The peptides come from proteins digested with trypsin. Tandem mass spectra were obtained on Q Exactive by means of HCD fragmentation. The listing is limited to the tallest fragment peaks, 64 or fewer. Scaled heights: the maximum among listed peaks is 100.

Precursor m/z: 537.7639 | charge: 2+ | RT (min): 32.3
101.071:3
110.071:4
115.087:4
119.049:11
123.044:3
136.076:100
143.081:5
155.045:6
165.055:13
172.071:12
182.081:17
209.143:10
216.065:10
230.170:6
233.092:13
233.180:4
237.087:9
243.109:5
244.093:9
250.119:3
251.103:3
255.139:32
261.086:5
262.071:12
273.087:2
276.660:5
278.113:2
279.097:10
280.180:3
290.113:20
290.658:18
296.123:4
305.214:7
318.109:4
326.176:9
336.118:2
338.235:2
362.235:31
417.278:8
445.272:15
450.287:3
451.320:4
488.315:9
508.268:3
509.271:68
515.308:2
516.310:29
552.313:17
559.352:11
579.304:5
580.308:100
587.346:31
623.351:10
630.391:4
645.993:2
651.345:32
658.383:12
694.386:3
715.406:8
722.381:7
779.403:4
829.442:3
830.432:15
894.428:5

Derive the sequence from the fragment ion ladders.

The precursor appears at m/z 537.7639 with charge 2+; its neutral mass is 1073.513 Da.

b ions read from the N-terminal end; the starting point is a proton (1.007):
b1 362.235: +361.228 = G with the terminal +304.21
b2 509.271: +147.036 = M(+15.99)
b3 580.308: +71.037 = A
b4 651.345: +71.037 = A
b5 722.381: +71.036 = A
b6 779.403: +57.022 = G
Beyond the last b ion, up to the whole peptide (MH+, less water): 277.11 = possibly N + Y (order not shown)

Reading, N- to C-terminus: (tmtpro)-GM(ox)AAAG<277.11> (unresolved stretches are given as masses).

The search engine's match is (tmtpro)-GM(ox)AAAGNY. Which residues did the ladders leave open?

NY accounts for the 277.11 gap (calc. 277.106).
Calculated mass 1073.514 Da; observed 1073.513 Da.

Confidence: 0.99
Ions assigned: AA-CO internal at 115.087, imm(Y) at 136.076, AA internal at 143.081, GN internal at 172.071, y1 at 182.081, AGN internal at 243.109, y2-H2O at 278.113, y2-NH3 at 279.097, y2 at 296.123, intact tag at 305.214, y3-NH3 at 336.118, b1 at 362.235, b2-CH4SO at 445.272, b2 at 509.271, b3-CH4SO at 516.310, a3 at 552.313, b3 at 580.308, b4-CH4SO at 587.346, a4 at 623.351, b4 at 651.345, b5-CH4SO at 658.383, a5 at 694.386, b6-CH4SO at 715.406, b5 at 722.381, b6 at 779.403